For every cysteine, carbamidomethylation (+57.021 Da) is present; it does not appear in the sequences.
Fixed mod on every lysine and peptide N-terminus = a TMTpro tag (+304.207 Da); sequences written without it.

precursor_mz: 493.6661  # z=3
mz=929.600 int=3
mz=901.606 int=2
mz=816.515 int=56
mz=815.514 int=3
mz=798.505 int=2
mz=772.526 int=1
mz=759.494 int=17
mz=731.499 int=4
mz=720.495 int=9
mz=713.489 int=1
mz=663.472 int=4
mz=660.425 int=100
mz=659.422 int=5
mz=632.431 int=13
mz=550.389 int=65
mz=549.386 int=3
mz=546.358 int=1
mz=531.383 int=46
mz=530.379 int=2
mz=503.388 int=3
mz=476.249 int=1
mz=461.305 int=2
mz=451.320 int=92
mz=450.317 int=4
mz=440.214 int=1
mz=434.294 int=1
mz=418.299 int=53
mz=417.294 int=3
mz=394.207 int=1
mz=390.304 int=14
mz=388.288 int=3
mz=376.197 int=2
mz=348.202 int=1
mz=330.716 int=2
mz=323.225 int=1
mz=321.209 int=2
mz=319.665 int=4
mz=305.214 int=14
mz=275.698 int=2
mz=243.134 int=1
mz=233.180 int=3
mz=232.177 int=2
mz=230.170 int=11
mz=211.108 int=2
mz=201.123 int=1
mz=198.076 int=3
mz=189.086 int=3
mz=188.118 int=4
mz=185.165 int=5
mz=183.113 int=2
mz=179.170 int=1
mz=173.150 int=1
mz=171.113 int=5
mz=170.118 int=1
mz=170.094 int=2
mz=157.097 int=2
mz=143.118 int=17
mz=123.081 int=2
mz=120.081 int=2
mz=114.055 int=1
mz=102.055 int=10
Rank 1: LLEVGIVK
Assignment confidence: almost certain, 99%
Other possibilities: none found
Mods: only the fixed ones | Calculated monoisotopic mass: 1477.9729 Da | Precursor error: +2.4 ppm | Intensity explained: 85% | Backbone bonds with an ion: 7 of 7 | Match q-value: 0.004 | Species: Homo sapiens | Measured neutral mass: 1477.976 Da
Assigned peaks:
mz,ion
660.43,b3
451.32,y1
550.39,y2
816.52,b5
418.30,b1
531.38,b2
143.12,internal GI-CO
759.49,b4
305.21,whole tag
390.30,a1
632.43,a3
102.06,immonium E
720.50,y4
171.11,internal GI
731.50,a4
663.47,y3
503.39,a2
929.60,b6
157.10,internal VG
275.70,y2 2+
901.61,a6
798.51,b5-H2O
243.13,internal LE
434.29,y1-NH3

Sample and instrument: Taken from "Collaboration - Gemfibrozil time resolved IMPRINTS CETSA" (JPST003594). Sample: Homo sapiens. Conditions of this sample: strain: PC3; fraction: 18. Enzyme used for proteolysis: trypsin. For these measurements the instrument was Q Exactive and fragmentation was done by HCD.